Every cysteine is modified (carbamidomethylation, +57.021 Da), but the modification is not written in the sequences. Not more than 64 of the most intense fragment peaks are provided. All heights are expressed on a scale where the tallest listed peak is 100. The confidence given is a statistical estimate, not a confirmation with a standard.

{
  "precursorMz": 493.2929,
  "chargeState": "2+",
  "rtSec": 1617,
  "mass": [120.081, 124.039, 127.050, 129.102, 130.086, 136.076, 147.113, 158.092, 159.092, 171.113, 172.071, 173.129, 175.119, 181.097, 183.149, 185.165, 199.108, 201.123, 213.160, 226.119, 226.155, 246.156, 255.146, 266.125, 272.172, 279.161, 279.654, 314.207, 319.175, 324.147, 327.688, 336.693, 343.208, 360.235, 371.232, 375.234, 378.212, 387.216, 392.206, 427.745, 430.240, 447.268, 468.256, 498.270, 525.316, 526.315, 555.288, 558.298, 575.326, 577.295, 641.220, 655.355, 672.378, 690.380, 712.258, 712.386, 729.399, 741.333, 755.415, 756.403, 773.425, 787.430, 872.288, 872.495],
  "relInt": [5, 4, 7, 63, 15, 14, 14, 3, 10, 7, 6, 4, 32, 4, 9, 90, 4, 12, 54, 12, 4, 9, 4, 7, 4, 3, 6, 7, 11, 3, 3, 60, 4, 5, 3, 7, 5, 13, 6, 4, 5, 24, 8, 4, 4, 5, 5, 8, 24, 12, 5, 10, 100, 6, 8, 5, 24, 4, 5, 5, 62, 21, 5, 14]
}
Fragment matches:
158.092 → y(1)-NH3
171.113 → int. TP-CO
173.129 → int. VT-CO
175.119 → y(1)
181.097 → int. TP-H2O
185.165 → a(2)
199.108 → int. TP
201.123 → int. VT
213.160 → b(2)
226.119 → int. PQ
279.161 → y(5)-H2O++
279.654 → y(5)-NH3++
314.207 → b(3)
327.688 → y(6)-H2O++
336.693 → y(6)++
343.208 → y(3)-NH3
360.235 → y(3)
378.212 → y(7)-H2O++
387.216 → y(7)++
427.745 → y(8)-H2O++
430.240 → y(4)-NH3
447.268 → y(4)
498.270 → int. PQSGK
558.298 → y(5)-NH3
575.326 → y(5)
655.355 → y(6)-NH3
672.378 → y(6)
755.415 → y(7)-H2O
756.403 → y(7)-NH3
773.425 → y(7)
872.495 → y(8)
Rank 1: IVTPQSGKR (0.99)
Mods: none | Elemental formula: C42H76N14O13 | Theoretical neutral mass: 984.5716 Da | Backbone bonds with an ion: 7 of 8 | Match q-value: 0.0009 | Precursor neutral mass: 984.571 Da | Order taken from the database: G7-K8

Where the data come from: Protein cleavage by trypsin. Tandem mass spectra were obtained on Q Exactive.